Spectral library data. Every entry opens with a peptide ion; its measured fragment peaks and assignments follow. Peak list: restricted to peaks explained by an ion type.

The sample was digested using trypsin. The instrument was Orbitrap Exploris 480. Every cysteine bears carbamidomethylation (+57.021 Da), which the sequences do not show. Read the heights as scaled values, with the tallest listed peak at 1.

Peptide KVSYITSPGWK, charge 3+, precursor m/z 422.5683
487.266  1.000 "y4"
129.102  0.626 "y1-H2O"
478.266  0.447 "b4"
147.113  0.356 "y1"
159.092  0.274 "immonium W"
136.076  0.233 "immonium Y"
574.297  0.231 "y5"
390.214  0.172 "y3"
450.270  0.164 "a4"
591.349  0.162 "b5"
130.086  0.151 "y1-NH3"
333.192  0.148 "y2"
470.235  0.136 "y4-NH3"
Reliability: 0.99

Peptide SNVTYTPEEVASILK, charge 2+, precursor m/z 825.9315
985.556  1.000 "y9"
202.082  0.676 "b2"
1086.604  0.592 "y10"
1350.715  0.455 "y12"
1249.667  0.406 "y11"
301.151  0.173 "b3"
384.188  0.168 "b4-H2O"
136.076  0.127 "immonium Y"
402.198  0.121 "b4"
531.350  0.100 "y5"
460.313  0.099 "y4"
147.113  0.094 "y1"
129.102  0.078 "y1-H2O"
356.145  0.078 "int. PEE"
201.123  0.077 "int. VT"
455.214  0.075 "int. PEEV"
526.250  0.073 "int. PEEVA"
Reliability: 0.99

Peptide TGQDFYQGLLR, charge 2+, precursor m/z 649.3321
120.081  1.000 "immonium F"
1011.525  0.274 "y8"
749.430  0.200 "y6"
136.076  0.167 "immonium Y"
896.498  0.163 "y7"
159.076  0.112 "b2"
586.367  0.097 "y5"
458.308  0.090 "y4"
1121.571  0.080 "y9-H2O"
Reliability: 0.99